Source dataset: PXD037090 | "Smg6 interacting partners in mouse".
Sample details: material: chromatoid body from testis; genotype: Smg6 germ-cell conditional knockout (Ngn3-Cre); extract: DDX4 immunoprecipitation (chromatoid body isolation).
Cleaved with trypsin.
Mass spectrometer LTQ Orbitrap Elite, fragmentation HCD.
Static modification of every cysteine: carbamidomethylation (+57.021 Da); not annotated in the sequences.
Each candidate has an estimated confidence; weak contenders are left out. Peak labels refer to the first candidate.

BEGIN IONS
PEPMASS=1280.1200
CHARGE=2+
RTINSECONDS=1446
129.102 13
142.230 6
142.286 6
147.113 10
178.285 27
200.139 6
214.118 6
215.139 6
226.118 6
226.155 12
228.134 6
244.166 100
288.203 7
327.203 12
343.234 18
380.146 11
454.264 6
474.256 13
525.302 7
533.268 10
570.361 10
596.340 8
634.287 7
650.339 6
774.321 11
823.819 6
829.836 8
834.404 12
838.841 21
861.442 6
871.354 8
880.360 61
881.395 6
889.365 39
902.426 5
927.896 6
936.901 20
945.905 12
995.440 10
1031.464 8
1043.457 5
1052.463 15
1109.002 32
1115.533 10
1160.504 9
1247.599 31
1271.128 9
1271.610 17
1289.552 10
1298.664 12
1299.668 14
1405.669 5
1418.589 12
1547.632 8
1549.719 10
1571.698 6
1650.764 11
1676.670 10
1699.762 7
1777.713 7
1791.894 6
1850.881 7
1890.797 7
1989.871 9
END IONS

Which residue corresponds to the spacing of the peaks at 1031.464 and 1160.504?
Delta = 129.040; match: glutamate (E) (residue mass 129.043).

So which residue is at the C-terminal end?
That is lysine (K).

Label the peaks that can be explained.
147.113 -> y1 +K, 244.166 -> y2 +P, 343.234 -> y3 +V, 570.361 -> y5 +NI, 1115.533 -> y19++, 215.139 -> b2 +LT, 902.426 -> b8, 1031.464 -> b9 +E, 1160.504 -> b10 +E, 1289.552 -> b11 +E, 1418.589 -> b12 +E, 1547.632 -> b13 +E, 774.321 -> b13++, 1676.670 -> b14 +E, 838.841 -> b14++, 1777.713 -> b15 +T, 889.365 -> b15++, 1890.797 -> b16 +L, 945.905 -> b16++, 1989.871 -> b17 +V, 995.440 -> b17++, 1052.463 -> b18++ +N, 1109.002 -> b19++ +I, 129.102 -> y1-H2O, 226.155 -> y2-H2O, 829.836 -> b14-H2O++, 880.360 -> b15-H2O++, 936.901 -> b16-H2O++, 1043.457 -> b18-H2O++, 1271.610 -> parent-NH3++, 200.139 -> internal NI-CO, 214.118 -> internal VN, 228.134 -> internal NI, 327.203 -> internal LVN

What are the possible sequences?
{"LTDTERGEEEEEEETLVNIVPK": 0.99}

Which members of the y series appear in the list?
y1, y2, y3, y5 and y19.

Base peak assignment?
Assignment for m/z 244.166: y2, i.e. the last 2 residues (PK), charge 1+.

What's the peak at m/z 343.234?
The signal at m/z 343.234 is annotated y3: the last 3 residues (VPK), charge 1+.